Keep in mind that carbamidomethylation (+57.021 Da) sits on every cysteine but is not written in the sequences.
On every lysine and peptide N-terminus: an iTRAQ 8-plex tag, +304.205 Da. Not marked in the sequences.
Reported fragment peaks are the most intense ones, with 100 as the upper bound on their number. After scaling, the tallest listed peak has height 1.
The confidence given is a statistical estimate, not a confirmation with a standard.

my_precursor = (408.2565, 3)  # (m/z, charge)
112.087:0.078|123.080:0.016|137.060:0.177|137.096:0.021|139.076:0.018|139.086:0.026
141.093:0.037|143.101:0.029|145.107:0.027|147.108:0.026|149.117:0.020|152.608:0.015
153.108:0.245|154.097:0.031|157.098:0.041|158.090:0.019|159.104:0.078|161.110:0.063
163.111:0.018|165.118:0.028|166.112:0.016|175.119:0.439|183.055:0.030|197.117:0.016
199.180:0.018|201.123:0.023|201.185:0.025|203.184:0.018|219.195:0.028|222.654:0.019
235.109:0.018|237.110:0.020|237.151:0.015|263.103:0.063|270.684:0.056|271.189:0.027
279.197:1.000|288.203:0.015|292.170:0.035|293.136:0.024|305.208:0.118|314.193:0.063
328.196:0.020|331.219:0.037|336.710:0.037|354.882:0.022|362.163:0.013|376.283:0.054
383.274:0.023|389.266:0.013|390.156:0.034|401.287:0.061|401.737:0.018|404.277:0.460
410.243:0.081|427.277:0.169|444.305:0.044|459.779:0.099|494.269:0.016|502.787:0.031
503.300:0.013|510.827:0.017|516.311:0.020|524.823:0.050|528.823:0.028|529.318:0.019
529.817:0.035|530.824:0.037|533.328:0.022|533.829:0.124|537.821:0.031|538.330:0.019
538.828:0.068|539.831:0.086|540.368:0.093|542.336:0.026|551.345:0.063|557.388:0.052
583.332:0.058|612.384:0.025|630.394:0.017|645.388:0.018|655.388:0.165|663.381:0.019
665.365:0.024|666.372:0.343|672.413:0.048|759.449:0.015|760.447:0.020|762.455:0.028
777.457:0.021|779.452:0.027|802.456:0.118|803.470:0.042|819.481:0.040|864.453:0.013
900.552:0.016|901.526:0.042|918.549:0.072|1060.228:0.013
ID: VFDLIRR (very strong)
Modifications: only the fixed ones; Molecular formula: C49[13C]7H95N16[15N]O13; Mass error: -1.9 ppm; Share of listed intensity explained: 59%; Backbone bonds with an ion: 6 of 6; Precursor neutral mass: 1221.748 Da; Residues whose order the peaks leave open: none
Peak identities: 112.087 = imm. R-17, 158.090 = y1-17, 166.112 = y2^2, 175.119 = y1, 222.654 = y3^2, 235.109 = FD-28 internal, 263.103 = FD internal, 270.684 = y4-17^2, 279.197 = y4^2, 314.193 = y2-17, 328.196 = y5-17^2, 331.219 = y2, 336.710 = y5^2, 376.283 = a1, 383.274 = LIR internal, 401.737 = y6-17^2, 404.277 = b1, 410.243 = y6^2, 427.277 = y3-17, 444.305 = y3, 516.311 = b6-17^2, 524.823 = b6^2, 540.368 = y4-17, 551.345 = b2, 557.388 = y4, 655.388 = y5-17, 666.372 = b3, 672.413 = y5, 779.452 = b4, 802.456 = y6-17, 819.481 = y6

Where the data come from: Sample origin: Phaeodactylum tricornutum. Experimental condition: material: cells. Digestion protease: trypsin. MS used: LTQ Orbitrap Velos.